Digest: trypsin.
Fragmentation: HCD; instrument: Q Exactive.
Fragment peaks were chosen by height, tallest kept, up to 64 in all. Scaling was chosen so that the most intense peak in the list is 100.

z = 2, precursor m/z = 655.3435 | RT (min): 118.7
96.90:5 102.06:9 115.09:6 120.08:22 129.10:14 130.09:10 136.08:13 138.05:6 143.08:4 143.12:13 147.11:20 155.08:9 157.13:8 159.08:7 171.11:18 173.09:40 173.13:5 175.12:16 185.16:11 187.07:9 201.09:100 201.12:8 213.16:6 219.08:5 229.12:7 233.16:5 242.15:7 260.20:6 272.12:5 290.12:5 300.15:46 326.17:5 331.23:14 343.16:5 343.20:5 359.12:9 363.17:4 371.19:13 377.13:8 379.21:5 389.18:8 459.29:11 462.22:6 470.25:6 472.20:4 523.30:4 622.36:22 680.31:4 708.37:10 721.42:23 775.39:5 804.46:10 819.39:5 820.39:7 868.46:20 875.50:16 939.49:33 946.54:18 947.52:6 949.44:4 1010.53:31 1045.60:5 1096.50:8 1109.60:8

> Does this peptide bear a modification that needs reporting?
Yes, list oxidation on M6.

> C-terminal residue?
K, that is, lysine.

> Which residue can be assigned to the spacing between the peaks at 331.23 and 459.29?
Spacing 128.06 -> glutamine (Q), residue mass 128.06.

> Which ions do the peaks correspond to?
{"147.11": "y1", "260.20": "y2", "331.23": "y3", "459.29": "y4", "622.36": "y5", "721.42": "y6", "868.46": "y7", "939.49": "y8", "470.25": "y8²⁺", "1010.53": "y9", "1109.60": "y10", "201.09": "b2", "300.15": "b3", "371.19": "b4", "129.10": "y1-H2O", "130.09": "y1-NH3", "804.46": "y7-CH4SO", "875.50": "y8-CH4SO", "946.54": "y9-CH4SO", "1045.60": "y10-CH4SO", "173.09": "a2", "343.20": "a4", "115.09": "AA-CO internal", "143.08": "AA internal", "143.12": "VA-CO internal", "171.11": "VA internal", "201.12": "EV-CO internal", "219.08": "AM[Oxidation] internal", "229.12": "EV internal", "242.15": "VAA internal", "290.12": "AAM[Oxidation] internal", "363.17": "YQA internal", "389.18": "VAAM[Oxidation] internal", "102.06": "imm(E)", "136.08": "imm(Y)"}

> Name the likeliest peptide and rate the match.
* AEVAAM[Oxidation]VYQALK	99%